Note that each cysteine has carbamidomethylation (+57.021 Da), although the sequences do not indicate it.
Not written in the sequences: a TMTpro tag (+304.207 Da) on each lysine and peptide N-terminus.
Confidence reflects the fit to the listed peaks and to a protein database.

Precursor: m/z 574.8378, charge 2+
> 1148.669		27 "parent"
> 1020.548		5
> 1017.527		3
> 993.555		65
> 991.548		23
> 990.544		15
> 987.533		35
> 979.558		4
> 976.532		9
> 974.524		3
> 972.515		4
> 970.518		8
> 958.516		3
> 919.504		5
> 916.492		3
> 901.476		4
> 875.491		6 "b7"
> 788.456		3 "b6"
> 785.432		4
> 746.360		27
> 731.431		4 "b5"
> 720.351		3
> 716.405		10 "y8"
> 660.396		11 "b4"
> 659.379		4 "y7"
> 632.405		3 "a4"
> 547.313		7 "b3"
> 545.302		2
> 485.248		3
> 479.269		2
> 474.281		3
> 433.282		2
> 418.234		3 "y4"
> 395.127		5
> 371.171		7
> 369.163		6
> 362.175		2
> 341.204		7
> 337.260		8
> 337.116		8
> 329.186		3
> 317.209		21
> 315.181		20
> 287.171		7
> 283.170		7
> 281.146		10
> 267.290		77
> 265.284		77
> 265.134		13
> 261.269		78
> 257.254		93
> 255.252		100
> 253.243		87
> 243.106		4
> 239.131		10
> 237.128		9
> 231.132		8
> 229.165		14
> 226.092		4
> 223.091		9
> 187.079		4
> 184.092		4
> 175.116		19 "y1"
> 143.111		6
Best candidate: QGGLAGSVR
ID confidence: 90%
Next best: none
Chemical formula: C42[13C]7H86N14[15N]2O15; Monoisotopic mass: 1147.6634 Da; Precursor mass error: -2.1 ppm; Matched intensity: 9%; Backbone bonds with an ion: 8 of 8; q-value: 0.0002; Protein: Caveolae associated 3 (Cavin3, A0A3L7I0Y6); Organism: Cricetulus griseus

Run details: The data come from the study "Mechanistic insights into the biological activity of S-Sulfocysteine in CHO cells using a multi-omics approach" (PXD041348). This sample is of Cricetulus griseus origin. Sample details: run type: fraction series; strain: CHO-K1 GS; material: cells; extract: tryptic peptides, high pH reversed-phase fraction; fraction: fraction 3. Cleavage enzyme: trypsin. MS instrument: timsTOF Pro.